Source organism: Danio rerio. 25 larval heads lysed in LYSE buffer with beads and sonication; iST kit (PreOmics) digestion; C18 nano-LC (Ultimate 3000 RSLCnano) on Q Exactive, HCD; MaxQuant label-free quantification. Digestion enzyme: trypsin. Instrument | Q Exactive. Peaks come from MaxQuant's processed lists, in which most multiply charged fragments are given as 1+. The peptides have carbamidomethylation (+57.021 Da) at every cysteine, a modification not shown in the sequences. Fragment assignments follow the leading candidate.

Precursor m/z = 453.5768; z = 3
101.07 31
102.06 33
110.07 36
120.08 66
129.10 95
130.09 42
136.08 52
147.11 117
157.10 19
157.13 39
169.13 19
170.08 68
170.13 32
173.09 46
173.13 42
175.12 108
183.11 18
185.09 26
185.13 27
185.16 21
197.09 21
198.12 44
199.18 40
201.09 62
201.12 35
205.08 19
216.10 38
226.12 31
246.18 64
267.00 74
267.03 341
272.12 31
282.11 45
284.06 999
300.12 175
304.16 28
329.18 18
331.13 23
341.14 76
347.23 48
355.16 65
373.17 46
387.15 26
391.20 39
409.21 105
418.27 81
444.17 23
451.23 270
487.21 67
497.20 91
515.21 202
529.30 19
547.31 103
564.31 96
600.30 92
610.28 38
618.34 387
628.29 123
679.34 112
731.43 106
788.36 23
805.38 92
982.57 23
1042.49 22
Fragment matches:
- y1, 147.11
- y2, 246.18
- y3, 347.23
- y4, 418.27
- y5, 547.31
- y6, 618.34
- y7, 731.43
- b2, 185.09
- b3, 300.12
- b4, 387.15
- b5, 444.17
- b6, 515.21
- b7, 628.29
- y1-H2O, 129.10
- y1-NH3, 130.09
- y4-NH3^2, 201.12
- y5-H2O, 529.30
- b3-H2O, 282.11
- b6-H2O, 497.20
- b7-H2O, 610.28
- a2, 157.10
- a3, 272.12
- a6, 487.21
- a7, 600.30
- int SGA, 216.10
- int SGAL, 329.18
- int DSGA, 331.13
- int AEAT, 373.17
- immonium E, 102.06
Assignment: PSDSGALIAEATVK (0.99)
Molecular formula: C58H99N15O22; Error: -0.2 ppm; Explained intensity: 41%; Backbone bonds with an ion: 12 of 13